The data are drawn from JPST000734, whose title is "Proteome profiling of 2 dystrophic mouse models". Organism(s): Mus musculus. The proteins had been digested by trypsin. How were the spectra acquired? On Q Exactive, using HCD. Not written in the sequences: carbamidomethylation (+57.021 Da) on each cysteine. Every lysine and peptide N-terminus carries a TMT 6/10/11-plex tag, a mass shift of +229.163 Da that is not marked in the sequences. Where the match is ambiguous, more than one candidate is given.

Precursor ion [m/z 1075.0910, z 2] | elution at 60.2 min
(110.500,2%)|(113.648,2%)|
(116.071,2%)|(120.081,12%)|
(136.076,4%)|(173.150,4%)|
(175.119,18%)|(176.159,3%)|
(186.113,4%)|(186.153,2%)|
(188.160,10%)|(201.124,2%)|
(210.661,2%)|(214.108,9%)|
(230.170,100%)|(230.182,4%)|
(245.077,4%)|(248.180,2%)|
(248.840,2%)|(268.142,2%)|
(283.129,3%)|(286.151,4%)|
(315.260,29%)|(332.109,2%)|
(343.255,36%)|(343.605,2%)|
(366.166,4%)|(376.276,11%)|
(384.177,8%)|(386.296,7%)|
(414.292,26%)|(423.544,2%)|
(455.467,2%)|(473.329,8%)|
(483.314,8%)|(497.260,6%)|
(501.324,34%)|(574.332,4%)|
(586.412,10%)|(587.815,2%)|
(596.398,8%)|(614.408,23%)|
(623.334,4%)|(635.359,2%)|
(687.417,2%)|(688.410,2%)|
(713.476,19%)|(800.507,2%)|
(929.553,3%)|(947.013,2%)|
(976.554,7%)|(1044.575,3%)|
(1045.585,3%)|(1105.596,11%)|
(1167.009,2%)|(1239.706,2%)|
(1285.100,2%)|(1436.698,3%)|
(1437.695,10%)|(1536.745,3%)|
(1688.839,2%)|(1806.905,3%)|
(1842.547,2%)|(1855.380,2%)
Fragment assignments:
120.08	imm. F
175.12	y_1
201.12	int SL
230.17	whole tag
245.08	int ED
286.15	y_2-NH3
315.26	a_1
332.11	int SED
343.26	b_1
386.30	a_2
414.29	b_2
473.33	a_3
483.31	b_3-H2O
501.32	b_3
574.33	y_5
586.41	a_4
596.40	b_4-H2O
614.41	b_4
687.42	y_6
713.48	b_5
800.51	b_6
929.55	b_7
976.55	y_9
1044.58	b_8
1045.59	b_8 iso1
1105.60	y_10
1436.70	y_13
Plausible peptides:
#1 IASLVSEDEAAFLASLQR: 99%
Modified residues: only the fixed ones
Chemical formula: C92[13C]4H158N23[15N]O31
Error: +2.1 ppm
Share of listed intensity explained: 75%
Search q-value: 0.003
Source protein: Alanine--tRNA ligase, mitochondrial (Aars2, Q14CH7)
Position in protein: 392-409
Protein's organism: Mus musculus